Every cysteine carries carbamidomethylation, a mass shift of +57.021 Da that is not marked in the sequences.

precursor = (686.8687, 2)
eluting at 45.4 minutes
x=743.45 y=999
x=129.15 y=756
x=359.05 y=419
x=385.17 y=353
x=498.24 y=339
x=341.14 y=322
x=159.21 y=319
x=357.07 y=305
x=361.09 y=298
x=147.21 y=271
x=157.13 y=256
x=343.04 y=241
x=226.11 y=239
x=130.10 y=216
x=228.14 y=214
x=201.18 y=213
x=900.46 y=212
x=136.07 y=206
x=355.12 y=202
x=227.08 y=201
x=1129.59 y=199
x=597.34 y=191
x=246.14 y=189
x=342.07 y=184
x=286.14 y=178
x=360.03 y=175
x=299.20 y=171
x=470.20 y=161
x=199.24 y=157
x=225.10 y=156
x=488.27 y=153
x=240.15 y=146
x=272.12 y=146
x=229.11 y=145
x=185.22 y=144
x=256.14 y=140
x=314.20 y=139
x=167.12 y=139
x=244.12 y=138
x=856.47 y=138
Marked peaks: y1 (147.21); y2 (246.14); y3 (359.05); y4 (488.27); y7 (743.45); y8 (856.47); y11 (1129.59); b3 (244.12); y1-H2O (129.15); y2-H2O (228.14); y3-H2O (341.14); b3-H2O (226.11); y4-H2O or y9-H2O 2+ (470.20)
Putative peptide: GSVGDTIPSAELVK
ID confidence: very high, 99%
Molecular formula: C59H101N15O22
Explained intensity: 43%
Bonds covered: 7 of 13
Protein match: Proteasome activator complex subunit 4 (PSME4, Q14997)
Observed mass: 1371.723 Da
Peptide ends: one end was not made by the enzyme
Residues the ladder does not order: G1-V3, G4-T6, P8-A10

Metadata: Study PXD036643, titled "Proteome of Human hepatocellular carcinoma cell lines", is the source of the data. Material from Homo sapiens was analysed. Cells lysed in T-PER with sonication, FASP trypsin digestion, high-pH reversed-phase tip fractionation into six fractions; nanoLC C18 80-min gradient on Orbitrap Fusion Lumos, DDA with HCD and ion-trap MS2. Sample conditions: run type: fraction series; strain: HCCLM3; material: cultured cells; health: hepatocellular carcinoma; medium: DMEM with 10% fetal bovine serum; extract: whole-cell lysate tryptic peptides, high-pH reversed-phase fractionated; fraction: 3. Digestion was done with trypsin. MS/MS fragmentation: HCD. MS2 resolution: low (0.5 m/z tolerance).